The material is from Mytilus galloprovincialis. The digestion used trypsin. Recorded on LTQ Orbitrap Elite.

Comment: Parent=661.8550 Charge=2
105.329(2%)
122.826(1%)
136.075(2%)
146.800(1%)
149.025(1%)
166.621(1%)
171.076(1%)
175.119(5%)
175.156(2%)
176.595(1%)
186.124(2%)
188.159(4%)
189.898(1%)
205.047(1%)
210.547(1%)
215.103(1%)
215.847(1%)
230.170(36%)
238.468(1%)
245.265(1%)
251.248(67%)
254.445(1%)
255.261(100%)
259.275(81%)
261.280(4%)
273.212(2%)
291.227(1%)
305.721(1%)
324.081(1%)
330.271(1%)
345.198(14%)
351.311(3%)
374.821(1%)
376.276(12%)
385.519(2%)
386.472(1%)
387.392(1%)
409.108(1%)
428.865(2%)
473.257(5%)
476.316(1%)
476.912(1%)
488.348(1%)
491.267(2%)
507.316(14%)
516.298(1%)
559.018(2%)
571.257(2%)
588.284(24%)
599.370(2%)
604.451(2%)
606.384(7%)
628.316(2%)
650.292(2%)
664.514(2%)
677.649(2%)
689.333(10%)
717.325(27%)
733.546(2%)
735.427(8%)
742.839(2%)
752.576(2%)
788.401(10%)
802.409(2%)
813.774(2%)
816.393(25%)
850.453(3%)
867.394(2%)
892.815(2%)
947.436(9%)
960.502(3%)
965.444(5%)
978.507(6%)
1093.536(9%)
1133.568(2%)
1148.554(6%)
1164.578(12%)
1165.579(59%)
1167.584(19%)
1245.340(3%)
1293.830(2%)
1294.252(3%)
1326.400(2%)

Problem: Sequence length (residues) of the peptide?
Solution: Residues: 7.

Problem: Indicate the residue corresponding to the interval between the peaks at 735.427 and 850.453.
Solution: The spacing comes out at 115.026. That corresponds to aspartate (D), residue mass 115.027.

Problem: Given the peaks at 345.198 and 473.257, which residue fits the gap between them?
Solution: The residue matching the gap of 128.059 is glutamine (Q), residue mass 128.059.

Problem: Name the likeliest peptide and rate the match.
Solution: [+229.1629]-DQDEVMK[+229.1629] - 99%

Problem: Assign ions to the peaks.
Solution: 230.170 [tag ion], 717.325 [b4], 816.393 [b5], 588.284 [b3], 345.198 [b1], 507.316 [y2], 376.276 [y1], 689.333 [a4], 788.401 [a5], 947.436 [b6], 735.427 [y4], 606.384 [y3], 978.507 [y6], 473.257 [b2], 850.453 [y5], 960.502 [y6-H2O], 571.257 [b3-NH3]